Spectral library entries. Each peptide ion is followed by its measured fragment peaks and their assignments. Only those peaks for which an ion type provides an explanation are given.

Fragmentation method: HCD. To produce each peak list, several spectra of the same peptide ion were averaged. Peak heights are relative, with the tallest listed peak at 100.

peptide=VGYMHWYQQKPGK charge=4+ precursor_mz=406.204
129.102	53	a2
130.085	13	y1-NH3
136.075	100	imm. Y
147.112	13	y1
159.090	24	imm. W
193.096	73	int GY-CO
204.133	21	y2
221.091	10	int GY
241.110	12	int MH-CO
269.105	41	int MH
283.174	10	y3-H2O
296.148	11	int HW-CO
301.185	61	y3
324.142	11	int HW
429.279	10	y4
455.184	11	int MHW
489.190	6	int GYMH
557.337	7	y5
586.298	11	y9^2+
586.802	14	y9^2+ iso1
651.821	9	y10^2+
668.375	10	y6-NH3
848.456	6	y7
1034.541	8	y8
1035.545	8	y8 iso1
Match probability: 99%